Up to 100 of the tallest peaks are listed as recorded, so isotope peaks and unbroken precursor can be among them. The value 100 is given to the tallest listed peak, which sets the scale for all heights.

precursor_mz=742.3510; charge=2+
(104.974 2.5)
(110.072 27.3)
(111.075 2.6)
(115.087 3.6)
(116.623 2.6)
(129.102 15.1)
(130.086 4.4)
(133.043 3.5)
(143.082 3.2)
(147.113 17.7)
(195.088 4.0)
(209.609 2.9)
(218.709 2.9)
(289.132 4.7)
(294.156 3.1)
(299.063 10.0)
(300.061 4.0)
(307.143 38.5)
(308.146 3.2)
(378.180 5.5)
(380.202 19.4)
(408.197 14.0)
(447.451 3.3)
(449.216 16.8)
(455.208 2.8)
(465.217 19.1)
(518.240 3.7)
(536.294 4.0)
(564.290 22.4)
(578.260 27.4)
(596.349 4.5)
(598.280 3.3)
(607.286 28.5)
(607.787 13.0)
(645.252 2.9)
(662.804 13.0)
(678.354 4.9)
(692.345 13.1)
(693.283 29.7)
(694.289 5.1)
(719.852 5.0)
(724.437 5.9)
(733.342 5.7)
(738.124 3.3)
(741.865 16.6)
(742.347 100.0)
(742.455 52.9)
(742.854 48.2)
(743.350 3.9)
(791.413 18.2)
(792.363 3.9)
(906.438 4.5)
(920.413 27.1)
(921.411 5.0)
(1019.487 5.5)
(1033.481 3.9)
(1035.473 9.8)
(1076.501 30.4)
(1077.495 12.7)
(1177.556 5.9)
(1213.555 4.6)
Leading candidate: AAQHGVGAVN(+0.98)EAAC(+57.02)K (0.99)
Modifications: deamidation on N10 and carbamidomethylation on C14 | Molecular formula: C60H98N20O22S | Calculated mass: 1482.6885 Da | Mass error: -0.7 ppm | Cleavages seen: 12 of 14 | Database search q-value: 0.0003 | From protein: Hcy-binding domain-containing protein (TRIADDRAFT_63716, B3RR62) | Order not fixed by the main ion series: G7-A8
Annotated peaks: 147.11 y1 | 307.14 y2 | 378.18 y3 | 449.22 y4 | 578.26 y5 | 693.28 y6 | 792.36 y7 | 920.41 y9 | 1019.49 y10 | 1076.50 y11 | 1213.56 y12 | 607.29 y12^2+ | 143.08 b2 | 408.20 b4 | 465.22 b5 | 564.29 b6 | 692.35 b8 | 791.41 b9 | 906.44 b10 | 1035.47 b11 | 518.24 b11^2+ | 1177.56 b13 | 129.10 y1-H2O | 130.09 y1-NH3 | 289.13 y2-H2O | 598.28 y12-H2O^2+ | 662.80 y13-NH3^2+ | 115.09 a2 | 380.20 a4 | 536.29 a6 | 733.34 prec-H2O^2+ | 742.35 prec^2+ | 195.09 int. HG | 294.16 int. HGV | 110.07 Imm-H | 133.04 Imm-C(cam) | 111.08 Imm-H iso1 | 308.15 y2 iso1 | 607.79 y12^2+ iso1 | 694.29 y6 iso1 | 742.85 prec^2+ iso1 | 743.35 prec^2+ iso2 | 921.41 y9 iso1

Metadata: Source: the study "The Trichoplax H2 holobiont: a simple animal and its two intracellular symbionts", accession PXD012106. In terms of species, the sample is from Trichoplax sp. H2. Conditions of this sample: material: whole animals. Digestion of the proteins employed trypsin. Instrument: Q Exactive; fragmentation: HCD.